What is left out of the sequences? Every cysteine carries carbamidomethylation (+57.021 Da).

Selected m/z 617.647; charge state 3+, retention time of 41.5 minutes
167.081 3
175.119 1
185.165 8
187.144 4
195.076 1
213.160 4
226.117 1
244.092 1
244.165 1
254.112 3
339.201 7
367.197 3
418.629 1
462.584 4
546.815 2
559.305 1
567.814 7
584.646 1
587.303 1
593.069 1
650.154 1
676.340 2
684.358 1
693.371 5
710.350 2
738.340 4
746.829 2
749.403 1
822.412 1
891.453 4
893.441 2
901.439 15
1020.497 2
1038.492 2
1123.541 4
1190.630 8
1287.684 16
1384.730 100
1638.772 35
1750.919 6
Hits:
1) VLGTEEALHPVHYEEK - fairly confident
Elemental formula: C83H127N21O27 | Monoisotopic mass: 1849.9210 Da | Bond coverage: 4 of 15 | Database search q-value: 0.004 | From protein: Amine oxidase (mao, A0A6P6KQA0) | Neutral mass: 1849.919 Da
Ions assigned: 1638.772 -> y14 | 901.439 -> y7 | 185.165 -> a2 | 213.160 -> b2 | 1038.492 -> y8 | 676.340 -> y11(2+) | 1020.497 -> y8-H2O

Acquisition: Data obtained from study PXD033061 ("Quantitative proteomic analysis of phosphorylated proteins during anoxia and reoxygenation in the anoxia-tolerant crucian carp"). Sample species: Carassius carassius. Sample conditions: material: brain; extract: phosphopeptides (TiO2 enrichment). Proteins were cut into peptides with trypsin. The mass spectrometer used for acquisition was Q Exactive.